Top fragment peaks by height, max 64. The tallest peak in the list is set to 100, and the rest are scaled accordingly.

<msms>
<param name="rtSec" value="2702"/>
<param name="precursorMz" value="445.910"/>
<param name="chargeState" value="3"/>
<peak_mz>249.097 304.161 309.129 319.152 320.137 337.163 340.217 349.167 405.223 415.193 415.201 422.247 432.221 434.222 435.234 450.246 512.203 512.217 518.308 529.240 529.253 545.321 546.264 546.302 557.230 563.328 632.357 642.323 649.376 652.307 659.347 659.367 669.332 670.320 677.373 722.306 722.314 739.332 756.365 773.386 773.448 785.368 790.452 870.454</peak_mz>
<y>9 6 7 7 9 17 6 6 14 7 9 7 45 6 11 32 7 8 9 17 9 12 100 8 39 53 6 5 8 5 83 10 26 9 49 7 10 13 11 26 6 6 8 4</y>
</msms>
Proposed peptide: QHALLNLNQER
Match probability: 99%
Formula: C56H94N20O18; Monoisotopic mass: 1334.7055 Da; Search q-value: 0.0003
Assignments: 249.097 -> b2-NH3 | 304.161 -> y2 | 319.152 -> b3-H2O | 320.137 -> b3-NH3 | 337.163 -> b3 | 415.193 -> y3-NH3 | 432.221 -> y3 | 435.234 -> y7-NH3^2+ | 450.246 -> b4 | 529.240 -> y4-NH3 | 545.321 -> b5-H2O | 546.264 -> y4 | 546.302 -> b5-NH3 | 563.328 -> b5 | 642.323 -> y5-NH3 | 649.376 -> a6 | 659.347 -> y5 | 659.367 -> b6-H2O | 677.373 -> b6 | 756.365 -> y6-NH3 | 773.386 -> y6 | 790.452 -> b7

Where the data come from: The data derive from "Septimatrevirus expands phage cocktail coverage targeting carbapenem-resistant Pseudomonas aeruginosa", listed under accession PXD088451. Enzymatic digestion was performed using trypsin. Acquisition was done on timsTOF HT.